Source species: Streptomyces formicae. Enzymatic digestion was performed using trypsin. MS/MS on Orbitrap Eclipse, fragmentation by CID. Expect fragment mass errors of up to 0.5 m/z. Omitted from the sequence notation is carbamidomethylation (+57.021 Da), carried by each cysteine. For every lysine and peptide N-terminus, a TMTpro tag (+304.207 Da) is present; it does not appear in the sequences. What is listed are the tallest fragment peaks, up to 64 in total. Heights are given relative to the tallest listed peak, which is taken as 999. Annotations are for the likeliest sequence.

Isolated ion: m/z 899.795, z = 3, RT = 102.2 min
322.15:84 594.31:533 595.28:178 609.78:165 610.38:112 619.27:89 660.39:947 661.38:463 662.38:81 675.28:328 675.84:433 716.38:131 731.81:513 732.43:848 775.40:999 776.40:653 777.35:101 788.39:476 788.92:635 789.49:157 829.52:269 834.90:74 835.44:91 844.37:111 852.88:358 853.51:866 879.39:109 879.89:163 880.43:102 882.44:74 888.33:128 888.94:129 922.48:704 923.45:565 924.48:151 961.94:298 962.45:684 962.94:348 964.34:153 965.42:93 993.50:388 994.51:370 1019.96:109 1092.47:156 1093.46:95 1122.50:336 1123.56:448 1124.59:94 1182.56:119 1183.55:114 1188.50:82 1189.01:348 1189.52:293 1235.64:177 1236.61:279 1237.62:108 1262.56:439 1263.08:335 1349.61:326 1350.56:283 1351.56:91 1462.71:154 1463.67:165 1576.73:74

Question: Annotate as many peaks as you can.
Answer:
ion	m/z
y_2+	322.15
y_5+	660.39
y_6+	775.40
y_7+	922.48
y_8+	993.50
y_9+	1122.50
y_10+	1235.64
b_3+	594.31
b_6+	835.44
b_7+	964.34
b_8+	1092.47
b_10+	1236.61
b_11+	1349.61
b_12+	1462.71
b_13++	788.39
b_14++	852.88
b_15++	888.94
b_16++	962.45
b_17++	1019.96
b_20++	1189.01
b_21++	1262.56
b_15-H2O++	879.39
b_11++ or y_11++	675.28
b_12++ or y_12++	731.81
b_14-H2O++ or b_14-NH3++	844.37
b_3+ isotope	595.28
y_5+ isotope	661.38
y_6+ isotope	776.40
b_7+ isotope	965.42
b_8+ isotope	1093.46
b_10+ isotope	1237.62
b_11+ isotope	1350.56
b_12+ isotope	1463.67

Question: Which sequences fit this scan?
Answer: SSDPGSEQSGLLLEAFDPQLFR [high, 99%]

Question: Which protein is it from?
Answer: Diaminobutyrate-pyruvate transaminase & L-2,4-diaminobutyrate decarboxylase (KY5_6408c, A0A291QIU2), residues 6 to 27.

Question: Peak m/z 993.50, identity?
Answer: At m/z 993.50 the ion is y_8+, which denotes the last 8 residues (AFDPQLFR), charge 1+.

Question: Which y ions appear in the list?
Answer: y2, y5, y6, y7, y8, y9 and y10.

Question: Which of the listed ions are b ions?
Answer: b3, b6, b7, b8, b10, b11, b12, b13, b14, b15, b16, b17, b20 and b21.